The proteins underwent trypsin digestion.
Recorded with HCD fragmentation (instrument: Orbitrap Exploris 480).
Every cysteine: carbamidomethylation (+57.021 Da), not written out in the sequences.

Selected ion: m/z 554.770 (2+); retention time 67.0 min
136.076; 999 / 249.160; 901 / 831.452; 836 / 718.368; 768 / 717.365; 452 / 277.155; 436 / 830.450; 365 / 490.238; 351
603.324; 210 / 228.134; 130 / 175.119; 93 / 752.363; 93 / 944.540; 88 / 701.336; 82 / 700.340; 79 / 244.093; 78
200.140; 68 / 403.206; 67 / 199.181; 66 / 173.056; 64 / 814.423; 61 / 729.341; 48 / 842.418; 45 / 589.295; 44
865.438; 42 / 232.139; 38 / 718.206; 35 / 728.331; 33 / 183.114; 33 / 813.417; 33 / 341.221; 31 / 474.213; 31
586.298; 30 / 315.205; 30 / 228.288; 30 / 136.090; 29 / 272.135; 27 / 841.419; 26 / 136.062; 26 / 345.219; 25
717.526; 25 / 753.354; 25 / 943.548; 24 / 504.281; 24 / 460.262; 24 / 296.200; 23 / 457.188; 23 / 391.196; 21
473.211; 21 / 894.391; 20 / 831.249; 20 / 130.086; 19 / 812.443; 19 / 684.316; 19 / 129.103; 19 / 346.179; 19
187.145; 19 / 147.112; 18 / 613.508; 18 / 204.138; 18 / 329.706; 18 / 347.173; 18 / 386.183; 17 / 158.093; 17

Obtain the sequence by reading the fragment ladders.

Converting the precursor at m/z 554.770 (2+) to neutral mass gives 1107.525 Da.

Here is the y series, read from the C-terminus and starting from water plus a proton (19.018):
y1 175.119: +156.101 = R
y2 232.139: +57.020 = G
y3 347.173: +115.034 = D
y5 589.295: +242.122 = perhaps E + L/I, or K + N (order unknown)
y6 752.363: +163.068 = Y
y7 865.438: +113.075 = L/I
Between the last y ion and the whole peptide (MH+): 243.09 = perhaps D + Q, or E + N, or G + W (order unknown)

b series (read from the N-terminus; start 1.007, a proton):
b2 173.056: +172.049 = perhaps D + G (order unknown)
b3 244.093: +71.037 = A

Sequence with mass gaps: <172.049>ALY<242.122>DGR. L stands for leucine or isoleucine, which have the same mass.

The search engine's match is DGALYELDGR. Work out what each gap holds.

DG weighs 172.048, for the gap of 172.049.
EL weighs 242.127, for the gap of 242.122.
The peptide's calculated mass is 1107.520 Da.

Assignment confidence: near certain
Ions assigned:
- 136.076: imm. Y
- 158.093: y1-NH3
- 173.056: b2
- 175.119: y1
- 232.139: y2
- 244.093: b3
- 347.173: y3
- 589.295: y5
- 752.363: y6
- 865.438: y7